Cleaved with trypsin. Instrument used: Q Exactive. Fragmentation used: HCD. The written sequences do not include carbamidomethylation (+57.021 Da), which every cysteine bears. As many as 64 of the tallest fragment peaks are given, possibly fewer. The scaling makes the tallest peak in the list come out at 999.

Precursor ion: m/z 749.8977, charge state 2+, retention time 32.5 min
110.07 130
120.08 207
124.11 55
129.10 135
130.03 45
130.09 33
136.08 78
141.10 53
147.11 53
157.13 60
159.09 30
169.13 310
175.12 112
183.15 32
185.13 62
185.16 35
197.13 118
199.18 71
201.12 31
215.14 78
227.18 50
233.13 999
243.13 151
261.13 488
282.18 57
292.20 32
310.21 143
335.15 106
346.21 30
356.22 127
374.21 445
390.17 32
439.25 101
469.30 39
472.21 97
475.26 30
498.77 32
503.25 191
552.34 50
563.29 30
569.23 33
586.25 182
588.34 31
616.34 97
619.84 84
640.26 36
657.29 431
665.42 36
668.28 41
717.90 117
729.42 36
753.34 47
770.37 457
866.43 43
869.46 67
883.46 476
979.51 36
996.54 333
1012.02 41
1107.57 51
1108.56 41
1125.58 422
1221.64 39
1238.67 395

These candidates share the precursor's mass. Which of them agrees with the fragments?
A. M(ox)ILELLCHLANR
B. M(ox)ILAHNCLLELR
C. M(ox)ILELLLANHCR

Answer: C

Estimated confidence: almost certain, 99%
Annotation:
* 233.13 = a2
* 261.13 = b2
* 883.46 = y7
* 770.37 = y6
* 374.21 = b3
* 657.29 = y5
* 1125.58 = y9
* 1238.67 = y10
* 996.54 = y8
* 503.25 = b4
* 586.25 = y4
* 243.13 = LE internal
* 310.21 = b3-CH4SO
* 110.07 = immonium H
* 356.22 = ILE internal
* 197.13 = b2-CH4SO
* 717.90 = precursor-CH4SO^2
* 175.12 = y1
* 335.15 = y2
* 439.25 = b4-CH4SO
* 472.21 = y3
* 616.34 = b5
* 619.84 = y10^2
* 215.14 = LE-CO internal
* 199.18 = IL-CO internal
* 185.13 = LA internal
* 157.13 = LA-CO internal
* 1107.57 = y9-H2O
* 552.34 = b5-CH4SO
* 227.18 = IL internal
* 753.34 = y6-NH3
* 866.43 = y7-NH3
* 1108.56 = y9-NH3
* 469.30 = ILEL internal
* 1221.64 = y10-NH3
* 665.42 = b6-CH4SO
* 729.42 = b6
* 979.51 = y8-NH3
* 640.26 = y5-NH3
* 569.23 = y4-NH3
* 498.77 = y8^2
* 588.34 = a5
* 563.29 = y9^2
* 346.21 = a3
* 475.26 = a4